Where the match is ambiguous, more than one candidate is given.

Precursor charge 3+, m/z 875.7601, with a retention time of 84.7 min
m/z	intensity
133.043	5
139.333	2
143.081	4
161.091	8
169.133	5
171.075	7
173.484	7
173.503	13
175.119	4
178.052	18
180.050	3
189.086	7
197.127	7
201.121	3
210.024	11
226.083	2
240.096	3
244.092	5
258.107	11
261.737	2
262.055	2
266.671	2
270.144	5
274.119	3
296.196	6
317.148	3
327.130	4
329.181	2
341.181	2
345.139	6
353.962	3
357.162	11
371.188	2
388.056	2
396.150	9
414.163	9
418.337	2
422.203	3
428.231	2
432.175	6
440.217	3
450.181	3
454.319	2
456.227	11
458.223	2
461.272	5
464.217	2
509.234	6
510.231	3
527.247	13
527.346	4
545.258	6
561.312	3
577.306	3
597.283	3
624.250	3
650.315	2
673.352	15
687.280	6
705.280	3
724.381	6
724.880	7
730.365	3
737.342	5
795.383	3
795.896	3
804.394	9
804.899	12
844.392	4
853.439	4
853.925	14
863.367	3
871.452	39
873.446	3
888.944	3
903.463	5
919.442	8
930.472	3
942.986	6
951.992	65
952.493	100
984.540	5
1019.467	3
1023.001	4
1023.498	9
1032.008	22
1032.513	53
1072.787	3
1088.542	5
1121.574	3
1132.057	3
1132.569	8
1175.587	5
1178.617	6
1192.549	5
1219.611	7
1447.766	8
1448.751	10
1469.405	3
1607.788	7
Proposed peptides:
* STSSSLC(cam)PVVC(cam)PTAGHIPTPDKEGK 99%
Modifications: carbamidomethylation on C7 and carbamidomethylation on C11
Theoretical neutral mass: 2624.2574 Da
Explained intensity: 68%
Cleavages seen: 15 of 24
From protein: Guanine nucleotide exchange factor for Rab-3A (Rab3il1, Q8VDV3)
Position in protein: 195-219
Species: Mus musculus
Neutral mass: 2624.258 Da
Order not shown by the fragments: S1-T2, P12-A14, G15-H16, P18-T19, P20-D21, K22-K25
Fragment ions: 952.493 (y18^2 isotope) | 951.992 (y18^2) | 1032.513 (y19^2 isotope) | 871.452 (y8) | 1032.008 (y19^2) | 673.352 (y6) | 853.925 (y16^2) | 527.247 (int. PDKEG) | 804.899 (y15^2 isotope) | 258.107 (b3-H2O) | 456.227 (int. C(cam)PVV) | 357.162 (int. C(cam)PV) | 1023.498 (y19-NH3^2) | 804.394 (y15^2) | 1447.766 (y14) | 161.091 (a2) | 1607.788 (y15) | 189.086 (b2) | 171.075 (b2-H2O) | 724.880 (y14^2 isotope) | 942.986 (y18-H2O^2) | 432.175 (b5-H2O) | 296.196 (int. PVV) | 345.139 (b4-H2O) | 545.258 (b6-H2O) | 1178.617 (y11) | 724.381 (y14^2) | 461.272 (y4) | 270.144 (int. PTA) | 1088.542 (y20^2) | 984.540 (y9) | 903.463 (y17^2) | 133.043 (Imm-C(cam)) | 1175.587 (y22^2) | 1023.001 (y19-H2O^2) | 853.439 (y8-H2O) | 795.383 (y15-H2O^2) | 577.306 (int. PTAGHI) | 705.280 (b7-H2O) | 1132.057 (y21^2) | 795.896 (y15-NH3^2) | 450.181 (b5) | 341.181 (int. PDK)

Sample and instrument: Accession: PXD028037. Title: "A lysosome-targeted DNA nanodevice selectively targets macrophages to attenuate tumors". Source species: Mus musculus. Protease: trypsin. The measurements used Orbitrap Fusion Lumos as the mass spectrometer and HCD for fragmentation.